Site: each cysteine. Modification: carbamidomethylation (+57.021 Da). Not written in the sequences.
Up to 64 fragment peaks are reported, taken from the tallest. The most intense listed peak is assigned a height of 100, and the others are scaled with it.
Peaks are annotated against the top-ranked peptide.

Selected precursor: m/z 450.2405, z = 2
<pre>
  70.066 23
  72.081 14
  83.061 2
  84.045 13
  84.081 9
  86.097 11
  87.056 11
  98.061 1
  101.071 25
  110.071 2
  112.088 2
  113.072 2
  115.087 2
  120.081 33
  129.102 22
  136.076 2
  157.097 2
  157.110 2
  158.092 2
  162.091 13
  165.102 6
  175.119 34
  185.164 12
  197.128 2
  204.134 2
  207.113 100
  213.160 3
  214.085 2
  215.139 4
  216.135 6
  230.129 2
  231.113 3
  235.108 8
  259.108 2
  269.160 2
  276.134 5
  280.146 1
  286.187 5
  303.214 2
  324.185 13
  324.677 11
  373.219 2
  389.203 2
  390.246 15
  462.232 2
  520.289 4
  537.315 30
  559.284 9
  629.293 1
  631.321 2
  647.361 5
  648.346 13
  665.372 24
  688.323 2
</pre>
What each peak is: a_2 207.113, y_1 175.119, immonium F 120.081, y_4 537.315, immonium Q 101.071, y_5 665.372, y_3 390.246, immonium Q-17 84.045, y_5-17 648.346, y_5-18^2 324.185, y_5-17^2 324.677, immonium K-17 84.081, b_2 235.108, internal-SK 216.135, y_5-18 647.361, internal-FQ 276.134, y_2-17 286.187, y_4-17 520.289, y_3-17 373.219, y_2 303.214, immonium R-17 112.088, y_4^2 269.160, y_1-17 158.092, y_1-18 157.110
Plausible peptides:
- SFQFSKR - confident, 99%
Formula: C41H62N12O11
Precursor mass error: +0.4 ppm
Observed mass: 898.466 Da

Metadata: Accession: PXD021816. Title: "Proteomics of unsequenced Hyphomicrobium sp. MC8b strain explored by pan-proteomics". Sampled organism(s): Hyphomicrobium sp. MC8b. Recorded for this sample: strain: MC8b; material: cells; medium: mineral minimal medium; time: exponential phase; genome: PRJEB40967. The proteins were cleaved with trypsin. Data acquired on Q Exactive HF.